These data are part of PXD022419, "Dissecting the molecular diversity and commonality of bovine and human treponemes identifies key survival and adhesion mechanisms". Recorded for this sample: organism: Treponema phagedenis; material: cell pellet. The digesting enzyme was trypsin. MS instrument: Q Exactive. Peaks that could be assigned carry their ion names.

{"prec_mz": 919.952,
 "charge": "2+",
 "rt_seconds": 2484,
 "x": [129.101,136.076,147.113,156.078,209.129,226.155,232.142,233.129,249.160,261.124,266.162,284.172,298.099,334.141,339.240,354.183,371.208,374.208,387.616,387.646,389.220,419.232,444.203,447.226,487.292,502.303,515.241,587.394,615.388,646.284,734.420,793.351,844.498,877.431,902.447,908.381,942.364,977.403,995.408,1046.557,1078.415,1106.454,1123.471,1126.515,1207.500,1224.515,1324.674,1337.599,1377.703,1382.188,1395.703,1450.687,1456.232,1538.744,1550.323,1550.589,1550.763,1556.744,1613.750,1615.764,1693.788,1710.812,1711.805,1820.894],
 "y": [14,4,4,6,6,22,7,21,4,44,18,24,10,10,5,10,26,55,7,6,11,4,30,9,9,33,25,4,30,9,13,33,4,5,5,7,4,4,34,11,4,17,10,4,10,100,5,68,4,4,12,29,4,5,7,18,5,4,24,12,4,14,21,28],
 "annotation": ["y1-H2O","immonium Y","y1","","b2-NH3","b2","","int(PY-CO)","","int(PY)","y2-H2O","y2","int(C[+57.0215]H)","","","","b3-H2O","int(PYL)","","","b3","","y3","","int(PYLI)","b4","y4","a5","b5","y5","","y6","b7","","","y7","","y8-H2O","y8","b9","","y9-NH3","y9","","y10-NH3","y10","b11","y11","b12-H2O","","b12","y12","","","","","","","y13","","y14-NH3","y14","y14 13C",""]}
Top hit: KPYLITQSDFMAC[+57.0215]HK (confidence 99%)
Mods: carbamidomethylation on C13
Elemental formula: C82H127N21O23S2
Intensity explained: 81%
Bond coverage: 14 of 14
Measured neutral mass: 1837.889 Da